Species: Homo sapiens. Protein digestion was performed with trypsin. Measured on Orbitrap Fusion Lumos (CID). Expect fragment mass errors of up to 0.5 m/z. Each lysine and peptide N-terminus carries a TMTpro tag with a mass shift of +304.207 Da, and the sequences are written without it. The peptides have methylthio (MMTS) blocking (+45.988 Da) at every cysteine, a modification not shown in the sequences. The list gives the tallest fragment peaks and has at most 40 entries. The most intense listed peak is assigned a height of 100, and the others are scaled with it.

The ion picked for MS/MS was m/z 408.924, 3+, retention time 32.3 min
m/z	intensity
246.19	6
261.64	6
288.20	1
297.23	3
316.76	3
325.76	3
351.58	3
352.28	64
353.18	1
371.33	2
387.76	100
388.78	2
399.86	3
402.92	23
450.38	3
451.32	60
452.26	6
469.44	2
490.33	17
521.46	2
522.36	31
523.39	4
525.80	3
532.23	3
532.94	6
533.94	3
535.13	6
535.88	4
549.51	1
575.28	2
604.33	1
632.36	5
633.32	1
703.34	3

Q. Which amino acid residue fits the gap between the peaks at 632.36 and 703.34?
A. Delta = 70.98; match: alanine (A) (residue mass 71.04).

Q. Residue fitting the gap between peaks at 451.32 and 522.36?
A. The residue matching the gap of 71.04 is alanine (A), residue mass 71.04.

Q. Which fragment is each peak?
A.
451.32  y1
522.36  y2
261.64  y2^2+
297.23  y3^2+
325.76  y4^2+
632.36  b5
703.34  b6
352.28  b6^2+
387.76  b7^2+
402.92  p-H2O^3+
452.26  y1 13C
523.39  y2 13C
633.32  b5 13C

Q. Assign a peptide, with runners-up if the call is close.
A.
* AAGAGAAK	very high, 98%

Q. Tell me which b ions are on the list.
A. b5, b6 and b7.

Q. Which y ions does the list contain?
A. y1, y2, y3 and y4.

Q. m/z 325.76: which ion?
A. Peak m/z 325.76 -> y4^2+: the last 4 residues (GAAK), charge 2+.

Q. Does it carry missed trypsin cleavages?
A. There are none.